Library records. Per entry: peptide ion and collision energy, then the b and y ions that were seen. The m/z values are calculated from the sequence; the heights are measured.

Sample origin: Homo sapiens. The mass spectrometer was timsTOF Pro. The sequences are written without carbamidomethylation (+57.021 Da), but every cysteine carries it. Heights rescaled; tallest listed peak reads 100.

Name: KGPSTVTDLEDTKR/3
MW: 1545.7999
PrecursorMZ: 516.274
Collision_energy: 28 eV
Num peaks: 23
303.214 14 y2
324.669 37 y5 2+
381.211 23 y6 2+
404.262 72 y3
438.725 34 y7 2+
450.245 28 b9 2+
471.256 30 b5
489.249 25 y8 2+
519.289 100 y4
570.325 60 b6
589.307 19 y10 2+
632.823 11 y11 2+
648.331 68 y5
671.372 22 b7
681.349 34 y12 2+
709.860 30 y13 2+
761.415 38 y6
786.399 58 b8
876.442 25 y7
899.483 12 b9
977.490 33 y8
1076.558 24 y9
1177.606 11 y10

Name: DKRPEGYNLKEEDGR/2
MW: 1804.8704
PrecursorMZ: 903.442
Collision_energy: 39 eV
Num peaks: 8
232.140 31 y2
244.129 100 b2
347.167 27 y3
400.230 48 b3
846.410 35 b7
846.432 49 y7
1330.675 26 b11
1574.745 31 b13

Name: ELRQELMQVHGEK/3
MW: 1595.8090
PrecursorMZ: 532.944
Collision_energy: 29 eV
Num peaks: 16
167.092 10 y3 2+
333.177 80 y3
399.235 24 b3
470.236 75 y4
471.247 19 y8 2+
514.763 25 b8 2+
527.294 92 b4
564.298 10 b9 2+
569.304 21 y5
656.336 39 b5
697.363 100 y6
734.390 60 y12 2+
769.420 71 b6
828.403 23 y7
900.461 70 b7
1028.519 41 b8

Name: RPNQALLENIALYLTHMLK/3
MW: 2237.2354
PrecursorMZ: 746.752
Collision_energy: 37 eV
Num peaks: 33
147.113 7 y1
260.197 65 y2
340.696 53 b6 2+
368.204 58 b3
391.237 48 y3
397.238 26 b7 2+
453.249 100 y7 2+
461.759 33 b8 2+
496.263 31 b4
509.791 18 y8 2+
518.780 62 b9 2+
528.296 97 y4
545.310 31 y9 2+
567.300 60 b5
575.322 71 b10 2+
601.852 29 y10 2+
610.841 56 b11 2+
629.344 33 y5
667.383 31 b12 2+
680.384 41 b6
723.395 29 y12 2+
742.428 40 y6
793.468 68 b7
905.491 34 y7
922.510 29 b8
990.030 53 b17 2+
1018.575 40 y8
1036.553 88 b9
1041.574 24 y18 2+
1089.613 29 y9
1149.637 9 b10
1202.697 51 y10
1220.675 40 b11